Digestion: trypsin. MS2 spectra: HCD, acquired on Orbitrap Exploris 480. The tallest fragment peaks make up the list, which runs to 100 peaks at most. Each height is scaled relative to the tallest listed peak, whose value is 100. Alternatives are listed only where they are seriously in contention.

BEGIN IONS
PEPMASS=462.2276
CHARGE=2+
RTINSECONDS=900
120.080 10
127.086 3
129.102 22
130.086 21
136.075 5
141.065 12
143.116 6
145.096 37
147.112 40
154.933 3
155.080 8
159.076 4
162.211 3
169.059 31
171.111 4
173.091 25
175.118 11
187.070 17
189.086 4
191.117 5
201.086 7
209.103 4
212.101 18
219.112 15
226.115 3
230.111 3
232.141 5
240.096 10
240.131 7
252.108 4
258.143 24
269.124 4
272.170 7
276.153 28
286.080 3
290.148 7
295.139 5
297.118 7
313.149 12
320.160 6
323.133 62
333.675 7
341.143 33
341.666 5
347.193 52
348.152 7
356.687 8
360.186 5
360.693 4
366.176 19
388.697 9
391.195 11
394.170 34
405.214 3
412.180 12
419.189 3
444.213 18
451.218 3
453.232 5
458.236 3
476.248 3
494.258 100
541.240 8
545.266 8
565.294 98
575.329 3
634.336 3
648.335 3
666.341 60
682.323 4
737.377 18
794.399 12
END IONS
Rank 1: EGATAFAEK (prob. 99%)
Mass error: +1.1 ppm
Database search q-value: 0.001
Precursor neutral mass: 922.441 Da
Residues whose order the peaks leave open: none
Peak assignments: 494.258 y4; 565.294 y5; 666.341 y6; 347.193 y3; 147.112 y1; 145.096 AT-CO internal; 341.143 b4-H2O; 169.059 b2-H2O; 276.153 y2; 173.091 AT internal; 258.143 y2-H2O; 129.102 y1-H2O; 130.086 y1-NH3; 737.377 y7; 187.070 b2; 219.112 AF internal; 794.399 y8; 412.180 b5-H2O; 391.195 ATAF internal; 120.080 imm(F); 240.096 b3-H2O; 388.697 y8-H2O^2+; 155.080 AT-H2O internal; 348.152 FAE internal; 290.148 AFA internal; 201.086 AE internal; 333.675 y6^2+; 320.160 TAF internal; 191.117 AF-CO internal; 360.186 y7-H2O^2+; 159.076 a2; 230.111 a3; 476.248 y4-H2O; 419.189 AFAE internal; 648.335 y6-H2O